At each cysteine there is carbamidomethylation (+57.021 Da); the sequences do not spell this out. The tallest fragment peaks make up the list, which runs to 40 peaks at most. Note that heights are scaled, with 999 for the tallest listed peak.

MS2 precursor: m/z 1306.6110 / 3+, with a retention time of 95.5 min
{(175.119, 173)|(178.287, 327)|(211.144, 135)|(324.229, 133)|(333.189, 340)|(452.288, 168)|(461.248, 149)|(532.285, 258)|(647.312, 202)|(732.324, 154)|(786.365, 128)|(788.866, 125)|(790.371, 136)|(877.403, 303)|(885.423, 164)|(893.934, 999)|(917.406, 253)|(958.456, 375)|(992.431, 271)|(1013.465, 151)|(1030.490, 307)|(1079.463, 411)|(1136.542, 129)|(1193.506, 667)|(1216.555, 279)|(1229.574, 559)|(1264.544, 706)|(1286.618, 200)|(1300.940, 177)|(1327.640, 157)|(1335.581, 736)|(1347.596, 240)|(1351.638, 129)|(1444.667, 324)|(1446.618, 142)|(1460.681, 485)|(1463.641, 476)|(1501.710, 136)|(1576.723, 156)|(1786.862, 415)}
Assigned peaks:
  175.119 y1+
  333.189 y3+
  461.248 y4+
  532.285 y5+
  647.312 y6+
  790.371 y7+
  877.403 y8+
  992.431 y9+
  1079.463 y10+
  1193.506 y11+
  1264.544 y12+
  1335.581 y13+
  1463.641 y14+
  732.324 y14++
  1576.723 y15+
  788.866 y15++
  1786.862 y17+
  893.934 y17++
  958.456 y18++
  1136.542 y21++
  1229.574 y23++
  1351.638 y25++
  1444.667 y27++
  786.365 b7+
  917.406 b8+
  1030.490 b9+
  1216.555 b11+
  1347.596 b12+
  1460.681 b13+
  1446.618 y14-NH3+
  885.423 y17-NH3++
  1013.465 b9-NH3+
  1300.940 parent-NH3+++
  211.144 int PL
  324.229 int PLL
  452.288 int PLLQ
Possible sequences:
1. LSNDELNMLGEMIGEQDIEPLLQAANSDSE[+14.0157]DAQSAR, probability 90%
Modified residues: methylation on E30
Calculated mass: 3916.7943 Da
Precursor error: +4.3 ppm
Explained intensity: 93%
Cleavages seen: 23 of 35
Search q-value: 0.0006

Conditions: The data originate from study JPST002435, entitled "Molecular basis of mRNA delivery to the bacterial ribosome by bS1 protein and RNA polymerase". This one is from Escherichia coli. Experimental condition: fraction: peptide SEC fraction 5. Digestion was done with trypsin. MS instrument: Orbitrap Fusion Lumos | fragmentation: HCD.